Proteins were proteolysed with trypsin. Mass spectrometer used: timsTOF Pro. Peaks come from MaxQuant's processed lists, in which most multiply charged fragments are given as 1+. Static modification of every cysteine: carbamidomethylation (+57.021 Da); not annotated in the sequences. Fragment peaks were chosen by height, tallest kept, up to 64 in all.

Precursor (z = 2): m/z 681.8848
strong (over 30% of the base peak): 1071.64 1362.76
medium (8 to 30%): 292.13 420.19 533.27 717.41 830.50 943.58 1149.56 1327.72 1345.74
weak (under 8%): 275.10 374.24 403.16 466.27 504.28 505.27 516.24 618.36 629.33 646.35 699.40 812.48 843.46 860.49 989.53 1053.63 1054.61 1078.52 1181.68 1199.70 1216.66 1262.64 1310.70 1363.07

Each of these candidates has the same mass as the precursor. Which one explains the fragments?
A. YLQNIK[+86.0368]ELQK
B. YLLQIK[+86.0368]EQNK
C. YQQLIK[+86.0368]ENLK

Final answer: C, YQQLIK[+86.0368]ENLK.

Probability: 0.90
Labelled peaks:
  374.24 y3
  717.41 y5
  830.50 y6
  943.58 y7
  1071.64 y8
  1199.70 y9
  292.13 b2
  420.19 b3
  533.27 b4
  646.35 b5
  860.49 b6
  989.53 b7
  1216.66 b9
  699.40 y5-H2O
  1053.63 y8-H2O
  1054.61 y8-NH3
  1181.68 y9-H2O
  275.10 b2-NH3
  403.16 b3-NH3
  516.24 b4-NH3
  629.33 b5-NH3
  843.46 b6-NH3
  505.27 a4
  618.36 a5
  1362.76 precursor